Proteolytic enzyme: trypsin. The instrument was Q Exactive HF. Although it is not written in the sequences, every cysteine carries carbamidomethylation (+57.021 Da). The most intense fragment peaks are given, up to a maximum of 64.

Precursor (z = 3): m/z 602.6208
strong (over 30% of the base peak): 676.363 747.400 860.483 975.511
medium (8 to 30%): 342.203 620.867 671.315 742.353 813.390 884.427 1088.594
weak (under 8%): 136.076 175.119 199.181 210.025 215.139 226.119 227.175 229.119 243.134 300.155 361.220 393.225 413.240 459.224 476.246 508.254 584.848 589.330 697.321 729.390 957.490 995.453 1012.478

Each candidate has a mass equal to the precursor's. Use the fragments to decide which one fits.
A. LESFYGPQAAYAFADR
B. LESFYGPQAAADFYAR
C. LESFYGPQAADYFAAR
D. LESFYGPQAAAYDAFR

D
b and y ions matched in the spectrum: 8 for A, 8 for B, 7 for C and 10 for D.

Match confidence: 0.99
Fragment assignments:
884.43  y8
813.39  y7
742.35  y6
671.32  y5
393.23  y3
995.45  y9-NH3
508.25  y4
1012.48  y9
175.12  y1
215.14  a2
243.13  b2
697.32  b6
136.08  Y immonium
459.22  b4-H2O
Probable co-eluting peptide: LLDLASLDSVR [z=2] - b2 227.18, b3 342.20, y3 361.22, y4 476.25, y5 589.33, y6 676.36, y7 747.40, y8 860.48, y9 975.51, y10 1088.59